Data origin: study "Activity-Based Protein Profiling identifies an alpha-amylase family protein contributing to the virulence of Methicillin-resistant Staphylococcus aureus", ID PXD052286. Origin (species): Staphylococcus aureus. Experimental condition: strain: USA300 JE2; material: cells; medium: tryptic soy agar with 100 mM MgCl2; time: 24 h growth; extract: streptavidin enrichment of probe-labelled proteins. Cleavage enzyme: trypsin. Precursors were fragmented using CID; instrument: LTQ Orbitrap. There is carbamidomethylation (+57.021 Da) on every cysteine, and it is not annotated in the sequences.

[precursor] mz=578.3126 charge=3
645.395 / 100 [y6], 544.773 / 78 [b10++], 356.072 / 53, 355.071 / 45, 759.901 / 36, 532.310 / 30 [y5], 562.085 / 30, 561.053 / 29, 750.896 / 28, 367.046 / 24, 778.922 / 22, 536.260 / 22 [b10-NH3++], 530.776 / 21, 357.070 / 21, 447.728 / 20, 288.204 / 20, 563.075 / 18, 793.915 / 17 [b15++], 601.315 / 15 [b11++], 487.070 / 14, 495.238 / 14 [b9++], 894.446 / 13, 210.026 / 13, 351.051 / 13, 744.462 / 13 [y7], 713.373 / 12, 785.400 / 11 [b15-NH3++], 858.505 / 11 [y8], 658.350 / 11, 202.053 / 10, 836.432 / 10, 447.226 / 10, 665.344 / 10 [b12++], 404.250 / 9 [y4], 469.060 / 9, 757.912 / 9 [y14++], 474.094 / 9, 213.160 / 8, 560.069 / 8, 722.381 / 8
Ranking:
- AFKDENLGNVLQSGIK (good)
Mods: none
Formula: C76H125N21O25
Monoisotopic mass: 1731.9155 Da
Mass error: +0.2 ppm
Precursor neutral mass: 1731.916 Da